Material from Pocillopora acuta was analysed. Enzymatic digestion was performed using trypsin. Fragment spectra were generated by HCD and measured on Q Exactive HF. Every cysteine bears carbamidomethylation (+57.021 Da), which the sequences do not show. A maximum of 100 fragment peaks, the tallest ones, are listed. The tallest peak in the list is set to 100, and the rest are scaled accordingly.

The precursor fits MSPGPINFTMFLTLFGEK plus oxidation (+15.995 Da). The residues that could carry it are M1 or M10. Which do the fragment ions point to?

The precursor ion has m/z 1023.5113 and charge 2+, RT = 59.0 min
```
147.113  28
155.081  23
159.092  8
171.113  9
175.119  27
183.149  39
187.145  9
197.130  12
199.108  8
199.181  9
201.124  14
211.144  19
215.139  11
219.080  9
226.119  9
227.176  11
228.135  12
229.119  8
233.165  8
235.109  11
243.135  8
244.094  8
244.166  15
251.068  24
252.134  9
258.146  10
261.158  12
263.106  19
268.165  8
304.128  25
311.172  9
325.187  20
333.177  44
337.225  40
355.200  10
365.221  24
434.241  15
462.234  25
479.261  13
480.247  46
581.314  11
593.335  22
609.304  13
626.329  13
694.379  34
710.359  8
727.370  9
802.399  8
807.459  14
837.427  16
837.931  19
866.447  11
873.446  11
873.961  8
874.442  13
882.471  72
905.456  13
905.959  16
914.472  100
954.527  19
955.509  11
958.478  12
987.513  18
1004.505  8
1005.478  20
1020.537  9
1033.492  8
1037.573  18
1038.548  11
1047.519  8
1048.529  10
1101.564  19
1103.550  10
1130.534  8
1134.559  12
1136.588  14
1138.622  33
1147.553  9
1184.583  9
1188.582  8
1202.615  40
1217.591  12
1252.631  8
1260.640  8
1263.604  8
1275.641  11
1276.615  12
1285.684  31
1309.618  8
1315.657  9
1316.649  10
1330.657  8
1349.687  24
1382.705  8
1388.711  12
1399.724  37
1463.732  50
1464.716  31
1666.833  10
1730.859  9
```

y(16)++ at 914.472, y(10) at 1202.615 and y(12) at 1463.732: consistent with M10, not with M1. Site: M10. Peptide: MSPGPINFTM(ox)FLTLFGEK.

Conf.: almost certain
Identified fragments:
- y(16)++, 914.472
- y(16)-CH4SO++, 882.471
- y(12), 1463.732
- y(4), 480.247
- y(3), 333.177
- y(10), 1202.615
- y(12)-CH4SO, 1399.724
- y(6), 694.379
- y(10)-CH4SO, 1138.622
- y(11)-CH4SO, 1285.684
- y(1), 147.113
- y(4)-H2O, 462.234
- int. PGPI, 365.221
- y(11), 1349.687
- y(5), 593.335
- int. PIN, 325.187
- y(14)++ iso1, 837.931
- y(9), 1101.564
- y(8), 954.527
- y(9)-CH4SO, 1037.573
- y(16)-NH3++, 905.959
- y(14)++, 837.427
- y(7), 807.459
- y(16)-H2O++, 905.456
- int. PGPIN, 479.261
- int. PGPINF, 626.329
- y(2)-H2O, 258.146
- y(15), 1730.859
- int. PGP, 252.134
- y(10)-H2O, 1184.583
- b(2), 219.080
- int. GPI, 268.165